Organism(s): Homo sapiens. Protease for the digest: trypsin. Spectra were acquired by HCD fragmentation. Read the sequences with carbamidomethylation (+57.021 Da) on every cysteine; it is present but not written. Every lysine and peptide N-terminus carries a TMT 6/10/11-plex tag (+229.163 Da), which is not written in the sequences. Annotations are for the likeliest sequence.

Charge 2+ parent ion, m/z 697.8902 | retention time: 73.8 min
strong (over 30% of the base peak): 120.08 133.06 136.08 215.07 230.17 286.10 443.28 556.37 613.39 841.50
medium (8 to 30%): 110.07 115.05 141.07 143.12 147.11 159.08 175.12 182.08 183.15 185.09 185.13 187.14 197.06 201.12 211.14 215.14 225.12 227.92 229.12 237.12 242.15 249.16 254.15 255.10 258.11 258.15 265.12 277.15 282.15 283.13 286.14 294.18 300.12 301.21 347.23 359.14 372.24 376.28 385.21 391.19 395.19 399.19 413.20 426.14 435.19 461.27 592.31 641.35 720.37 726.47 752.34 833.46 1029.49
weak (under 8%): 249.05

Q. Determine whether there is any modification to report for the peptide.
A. Nope.

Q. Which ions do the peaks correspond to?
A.
| m/z | ion |
|---|---|
| 136.08 | Y immonium |
| 182.08 | y(1) |
| 230.17 | whole tag |
| 242.15 | internal AIG |
| 265.12 | y(2)-H2O |
| 283.13 | y(2) |
| 286.14 | internal GID |
| 301.21 | b(1) |
| 372.24 | b(2) |
| 443.28 | b(3) |
| 556.37 | b(4) |
| 613.39 | b(5) |
| 726.47 | b(6) |
| 841.50 | b(7) |

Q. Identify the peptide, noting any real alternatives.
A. AAAIGIDLGTTY
Estimated probability: 0.99
Next best: nothing close

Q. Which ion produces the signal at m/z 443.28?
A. At m/z 443.28 the ion is b(3), which denotes the first 3 residues (AAA), charge 1+.

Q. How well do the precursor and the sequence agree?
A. The calculated m/z equals 697.8901; accordingly, the error equals +0.2 ppm.

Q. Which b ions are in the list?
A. b1, b2, b3, b4, b5, b6 and b7.